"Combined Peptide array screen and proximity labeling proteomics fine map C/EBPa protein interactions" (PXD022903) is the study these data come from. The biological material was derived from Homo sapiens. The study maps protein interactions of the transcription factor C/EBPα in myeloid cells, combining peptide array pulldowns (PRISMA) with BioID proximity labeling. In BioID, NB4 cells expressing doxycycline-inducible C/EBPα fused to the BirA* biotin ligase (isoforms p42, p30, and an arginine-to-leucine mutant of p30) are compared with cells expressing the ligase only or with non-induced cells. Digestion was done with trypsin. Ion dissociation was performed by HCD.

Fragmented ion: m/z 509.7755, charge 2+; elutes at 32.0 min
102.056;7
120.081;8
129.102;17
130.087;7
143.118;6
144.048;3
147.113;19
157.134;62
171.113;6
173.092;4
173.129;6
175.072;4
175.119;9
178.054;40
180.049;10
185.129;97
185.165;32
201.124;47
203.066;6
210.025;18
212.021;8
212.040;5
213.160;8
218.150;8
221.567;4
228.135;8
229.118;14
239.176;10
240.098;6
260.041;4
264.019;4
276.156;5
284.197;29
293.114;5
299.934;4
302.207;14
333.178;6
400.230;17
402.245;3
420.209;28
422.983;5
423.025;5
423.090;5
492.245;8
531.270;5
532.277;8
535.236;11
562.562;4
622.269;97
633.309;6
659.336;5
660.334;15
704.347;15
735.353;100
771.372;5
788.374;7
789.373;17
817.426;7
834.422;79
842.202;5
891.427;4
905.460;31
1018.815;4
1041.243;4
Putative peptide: LAVISDSGEK, probability 99%
Modified residues: none; Calculated monoisotopic mass: 1017.5342 Da; Mass error: +2.2 ppm; Share of listed intensity explained: 67%; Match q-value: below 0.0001; Order not shown by the fragments: none
Peak assignments:
102.056;7 Imm-E
120.081;8 unassigned
129.102;17 y1-H2O
130.087;7 y1-NH3
143.118;6 AV-CO internal
144.048;3 unassigned
147.113;19 y1
157.134;62 a2
171.113;6 AV internal
173.092;4 unassigned
173.129;6 IS-CO internal
175.072;4 SD-CO internal
175.119;9 unassigned
178.054;40 unassigned
180.049;10 unassigned
185.129;97 b2
185.165;32 VI-CO internal
201.124;47 IS internal
203.066;6 SD internal
210.025;18 unassigned
212.021;8 unassigned
212.040;5 unassigned
213.160;8 VI internal
218.150;8 unassigned
221.567;4 unassigned
228.135;8 unassigned
229.118;14 unassigned
239.176;10 unassigned
240.098;6 unassigned
260.041;4 unassigned
264.019;4 unassigned
276.156;5 y2
284.197;29 b3
293.114;5 unassigned
299.934;4 unassigned
302.207;14 unassigned
333.178;6 y3
400.230;17 unassigned
402.245;3 unassigned
420.209;28 y4
422.983;5 unassigned
423.025;5 unassigned
423.090;5 unassigned
492.245;8 unassigned
531.270;5 unassigned
532.277;8 unassigned
535.236;11 y5
562.562;4 unassigned
622.269;97 y6
633.309;6 unassigned
659.336;5 unassigned
660.334;15 unassigned
704.347;15 unassigned
735.353;100 y7
771.372;5 unassigned
788.374;7 unassigned
789.373;17 unassigned
817.426;7 unassigned
834.422;79 y8
842.202;5 unassigned
891.427;4 unassigned
905.460;31 y9
1018.815;4 unassigned
1041.243;4 unassigned